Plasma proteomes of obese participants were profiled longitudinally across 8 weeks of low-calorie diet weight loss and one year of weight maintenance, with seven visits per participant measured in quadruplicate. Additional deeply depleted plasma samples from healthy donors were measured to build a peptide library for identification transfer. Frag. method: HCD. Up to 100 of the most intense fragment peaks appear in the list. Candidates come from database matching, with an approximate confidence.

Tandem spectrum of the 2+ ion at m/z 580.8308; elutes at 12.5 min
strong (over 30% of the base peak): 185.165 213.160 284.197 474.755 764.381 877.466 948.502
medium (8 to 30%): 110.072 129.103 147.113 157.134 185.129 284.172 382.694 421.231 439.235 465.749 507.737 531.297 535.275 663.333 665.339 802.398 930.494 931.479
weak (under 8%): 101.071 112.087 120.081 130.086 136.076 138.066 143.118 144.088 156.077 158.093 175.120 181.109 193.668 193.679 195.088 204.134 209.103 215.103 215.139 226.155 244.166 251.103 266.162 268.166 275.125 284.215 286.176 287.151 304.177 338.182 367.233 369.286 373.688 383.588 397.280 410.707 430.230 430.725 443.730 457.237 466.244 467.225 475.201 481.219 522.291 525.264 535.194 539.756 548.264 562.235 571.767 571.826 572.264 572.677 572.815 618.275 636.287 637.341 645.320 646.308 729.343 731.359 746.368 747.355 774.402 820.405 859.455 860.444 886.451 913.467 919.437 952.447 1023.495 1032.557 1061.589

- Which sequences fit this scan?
  VLALTQNHHK
Est. probability: 0.99

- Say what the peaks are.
  101.071  Imm-Q
110.072  Imm-H
129.103  y1-H2O
130.086  y1-NH3
147.113  y1
157.134  int(LA-CO)
185.129  int(LA)
185.165  a2
213.160  b2
215.139  int(LT)
266.162  y2-H2O
268.166  int(ALT-H2O)
275.125  int(HH)
284.172  y2
284.197  b3
286.176  int(ALT)
369.286  a4
373.688  y6-H2O 2+
382.694  y6 2+
397.280  b4
421.231  y3
430.230  y7-H2O 2+
430.725  y7-NH3 2+
439.235  y7 2+
457.237  int(LTQN)
465.749  y8-H2O 2+
466.244  y8-NH3 2+
474.755  y8 2+
481.219  int(TQNH)
522.291  y9-H2O 2+
531.297  y9 2+
535.275  y4
571.826  parent-H2O 2+
646.308  y5-NH3
663.333  y5
746.368  y6-H2O
747.355  y6-NH3
764.381  y6
859.455  y7-H2O
860.444  y7-NH3
877.466  y7
930.494  y8-H2O
931.479  y8-NH3
948.502  y8
1061.589  y9